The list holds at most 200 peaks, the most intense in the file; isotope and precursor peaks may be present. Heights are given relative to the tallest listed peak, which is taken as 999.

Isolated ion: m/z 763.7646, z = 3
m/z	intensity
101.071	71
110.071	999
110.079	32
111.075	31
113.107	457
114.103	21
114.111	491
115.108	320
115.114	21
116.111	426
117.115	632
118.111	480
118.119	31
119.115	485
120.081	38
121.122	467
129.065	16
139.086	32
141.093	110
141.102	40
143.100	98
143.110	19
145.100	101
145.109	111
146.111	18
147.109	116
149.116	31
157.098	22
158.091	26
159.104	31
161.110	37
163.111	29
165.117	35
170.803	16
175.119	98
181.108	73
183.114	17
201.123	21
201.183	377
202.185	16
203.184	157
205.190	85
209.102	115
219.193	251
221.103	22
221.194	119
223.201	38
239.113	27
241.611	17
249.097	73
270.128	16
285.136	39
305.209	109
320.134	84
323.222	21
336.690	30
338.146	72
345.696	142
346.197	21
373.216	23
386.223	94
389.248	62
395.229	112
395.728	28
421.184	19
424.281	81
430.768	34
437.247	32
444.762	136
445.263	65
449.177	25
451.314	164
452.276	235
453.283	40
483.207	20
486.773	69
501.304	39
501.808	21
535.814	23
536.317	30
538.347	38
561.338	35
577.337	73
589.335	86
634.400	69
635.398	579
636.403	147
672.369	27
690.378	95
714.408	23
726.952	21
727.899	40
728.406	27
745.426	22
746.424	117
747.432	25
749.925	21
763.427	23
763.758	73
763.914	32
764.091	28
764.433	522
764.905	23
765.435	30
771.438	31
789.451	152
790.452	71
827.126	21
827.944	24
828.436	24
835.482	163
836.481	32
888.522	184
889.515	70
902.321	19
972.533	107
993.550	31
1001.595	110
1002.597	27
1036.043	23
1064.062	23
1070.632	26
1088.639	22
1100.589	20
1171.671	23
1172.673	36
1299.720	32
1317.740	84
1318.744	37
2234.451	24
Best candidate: (itraq8)-FHTVVISTQHAEPSK(itraq8)
Chance of being right: 99%
Chemical formula: C89[13C]14H165N27[15N]2O29; Precursor mass error: -0.8 ppm; Matched intensity: 72%; Measured neutral mass: 2288.272 Da; Order not shown by the fragments: A11-E12
Peak identities: 101.07 [immonium Q], 110.07 [immonium H], 111.08 [immonium H isotope], 113.11 [reporter ion], 114.10 [reporter ion], 114.11 [reporter ion], 115.11 [reporter ion], 115.11 [reporter ion], 116.11 [reporter ion], 117.12 [reporter ion], 118.11 [reporter ion], 118.12 [reporter ion], 119.12 [reporter ion], 121.12 [reporter ion], 181.11 [internal HA-CO], 183.11 [internal TV-H2O], 201.12 [internal TV], 209.10 [internal HA], 221.10 [internal HT-H2O], 239.11 [internal HT], 305.21 [cleaved tag], 320.13 [internal HAE-H2O], 336.69 [b3-H2O^2+], 338.15 [internal HAE], 345.70 [b3^2+], 346.20 [b3^2+ isotope], 386.22 [b4-H2O^2+], 395.23 [b4^2+], 395.73 [b4^2+ isotope], 424.28 [a1], 437.25 [internal HTVV], 444.76 [b5^2+], 445.26 [b5^2+ isotope], 451.31 [y1], 452.28 [b1], 453.28 [b1 isotope], 486.77 [y6^2+], 501.30 [b6^2+], 501.81 [b6^2+ isotope], 535.81 [b7-H2O^2+], 536.32 [b7-H2O^2+ isotope], 538.35 [y2], 561.34 [a2], 589.34 [b2], 635.40 [y3], 636.40 [y3 isotope], 672.37 [b3-H2O], 690.38 [b3], 727.90 [b10^2+], 728.41 [b10^2+ isotope], 746.42 [y4-H2O], 747.43 [y4-H2O isotope], 763.76 [prec^3+], 764.09 [prec^3+ isotope], 771.44 [b4-H2O], 789.45 [b4], 790.45 [b4 isotope], 827.94 [b12^2+], 835.48 [y5], 836.48 [y5 isotope], 888.52 [b5], 972.53 [y6], 1001.60 [b6], 1002.60 [b6 isotope], 1070.63 [b7-H2O], 1088.64 [b7], 1100.59 [y7], 1171.67 [b8-H2O], 1299.72 [b9-H2O], 1317.74 [b9], 1318.74 [b9 isotope]

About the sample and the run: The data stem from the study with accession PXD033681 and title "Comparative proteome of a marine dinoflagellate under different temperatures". The sample was prepared from Prorocentrum donghaiense. Digested with trypsin. Acquisition: HCD on Q Exactive.